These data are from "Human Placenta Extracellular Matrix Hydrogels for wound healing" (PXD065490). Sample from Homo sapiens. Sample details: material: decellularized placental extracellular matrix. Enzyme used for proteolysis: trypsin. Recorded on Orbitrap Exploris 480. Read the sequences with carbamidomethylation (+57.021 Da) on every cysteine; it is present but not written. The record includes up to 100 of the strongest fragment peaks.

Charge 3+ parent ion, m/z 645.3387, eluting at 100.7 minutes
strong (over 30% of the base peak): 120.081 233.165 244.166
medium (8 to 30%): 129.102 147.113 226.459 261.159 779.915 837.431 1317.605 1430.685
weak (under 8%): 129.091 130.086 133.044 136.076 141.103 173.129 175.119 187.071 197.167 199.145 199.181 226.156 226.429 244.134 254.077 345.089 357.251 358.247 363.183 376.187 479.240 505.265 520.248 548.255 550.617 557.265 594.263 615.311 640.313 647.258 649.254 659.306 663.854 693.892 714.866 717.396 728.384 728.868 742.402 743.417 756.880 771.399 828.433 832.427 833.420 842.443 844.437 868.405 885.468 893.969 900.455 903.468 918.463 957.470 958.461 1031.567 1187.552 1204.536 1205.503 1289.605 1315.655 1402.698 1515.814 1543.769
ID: FLDGDRLTLADCSLLPK, 99%
Modifications: only the fixed ones
Chemical formula: C85H140N22O27S
Calculated mass: 1932.9979 Da
Mass error: -1.9 ppm
Bonds covered: 11 of 16
Protein: Chloride intracellular channel protein 3 (CLIC3, O95833)
Taxon: Homo sapiens
Neutral mass: 1932.994 Da
Order not fixed by the main ion series: G4-D5, R6-T8, C12-L14
Explained peaks: 147.113 y1 | 244.166 y2 | 357.251 y3 | 717.396 y6 | 832.427 y7 | 903.468 y8 | 693.892 y12++ | 779.915 y14++ | 837.431 y15++ | 893.969 y16++ | 261.159 b2 | 376.187 b3 | 918.463 b8 | 129.102 y1-H2O | 130.086 y1-NH3 | 226.156 y2-H2O | 742.402 y13-H2O++ | 771.399 y14-NH3++ | 828.433 y15-H2O++ | 885.468 y16-NH3++ | 900.455 b8-H2O | 233.165 a2 | 187.071 internal-AD | 120.081 Imm-F | 133.044 Imm-C(cam)